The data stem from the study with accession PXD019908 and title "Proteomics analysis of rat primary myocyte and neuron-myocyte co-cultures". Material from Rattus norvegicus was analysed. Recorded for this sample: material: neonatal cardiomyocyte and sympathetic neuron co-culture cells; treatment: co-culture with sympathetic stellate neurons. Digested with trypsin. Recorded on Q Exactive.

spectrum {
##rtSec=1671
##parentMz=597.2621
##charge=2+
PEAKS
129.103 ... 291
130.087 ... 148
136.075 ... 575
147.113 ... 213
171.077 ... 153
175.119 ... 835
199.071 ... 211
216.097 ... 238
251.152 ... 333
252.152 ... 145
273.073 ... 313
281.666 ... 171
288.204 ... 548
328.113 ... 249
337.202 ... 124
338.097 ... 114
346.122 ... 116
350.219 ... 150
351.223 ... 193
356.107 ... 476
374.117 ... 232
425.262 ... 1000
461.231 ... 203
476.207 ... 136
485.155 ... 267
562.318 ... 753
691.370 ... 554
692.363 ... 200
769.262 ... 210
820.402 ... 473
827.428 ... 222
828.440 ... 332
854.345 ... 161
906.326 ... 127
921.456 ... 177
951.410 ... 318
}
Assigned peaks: 175.119 -> y1, 288.204 -> y2, 425.262 -> y3, 562.318 -> y4, 281.666 -> y4^2, 691.370 -> y5, 820.402 -> y6, 921.456 -> y7, 461.231 -> y7^2, 273.073 -> b2, 374.117 -> b3, 769.262 -> b6, 906.326 -> b7, 356.107 -> b3-H2O, 485.155 -> b4-H2O, 346.122 -> a3, 251.152 -> internal HL
What it could be:
#1 (fo)-EDTEEHHLR - probable, 90%
Modifications: formylation on the N-terminus; Elemental formula: C48H72N16O20; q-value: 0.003